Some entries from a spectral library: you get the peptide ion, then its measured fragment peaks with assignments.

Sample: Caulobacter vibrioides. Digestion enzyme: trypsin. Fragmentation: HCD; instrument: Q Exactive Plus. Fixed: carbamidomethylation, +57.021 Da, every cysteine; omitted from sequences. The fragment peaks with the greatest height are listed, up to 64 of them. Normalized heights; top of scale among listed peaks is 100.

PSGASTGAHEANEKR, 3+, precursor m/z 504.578
(1199.574, 7) <y11>
(1112.541, 13) <y10>
(1025.437, 4)
(1011.497, 27) <y9>
(954.473, 12) <y8>
(883.436, 37) <y7>
(798.336, 6)
(746.378, 50) <y6>
(712.830, 4)
(711.306, 4)
(707.836, 100) <y14 2+>
(698.831, 17) <y14-H2O 2+>
(690.321, 6)
(689.826, 5)
(669.297, 8)
(664.321, 49) <y13 2+>
(655.814, 7) <y13-H2O 2+ M+1>
(655.314, 7) <y13-H2O 2+>
(641.299, 4)
(635.811, 14) <y12 2+>
(617.336, 43) <y5>
(600.292, 38) <y11 2+>
(591.779, 4) <y11-NH3 2+>
(591.288, 6) <y11-H2O 2+>
(583.257, 4)
(582.264, 4)
(573.768, 9)
(556.776, 24) <y10 2+>
(547.769, 4) <y10-H2O 2+>
(546.300, 12) <y4>
(506.252, 16) <y9 2+>
(496.217, 4)
(477.741, 7) <y8 2+>
(448.198, 6) <b10 2+>
(442.223, 34) <y7 2+>
(432.257, 5) <y3>
(416.037, 4)
(383.677, 10) <b9 2+>
(369.680, 5)
(313.150, 7) <b4>
(303.214, 52) <y2>
(303.135, 4)
(301.059, 3)
(300.062, 9)
(299.135, 4)
(299.062, 12)
(285.155, 4) <a4>
(285.119, 6)
(267.108, 6) <int(HE)>
(242.113, 12) <b3>
(224.103, 10) <b3-H2O>
(216.098, 16) <int(SGA)>
(198.087, 4) <int(SGA-H2O)>
(185.092, 29) <b2>
(175.119, 48) <y1>
(171.076, 10)
(167.081, 5) <b2-H2O>
(167.055, 8)
(157.097, 63) <a2>
(145.061, 13) <int(SG)>
(129.103, 7)
(129.066, 4) <int(GA)>
(116.071, 6)
(110.072, 47) <immonium H>
Match confidence: 0.99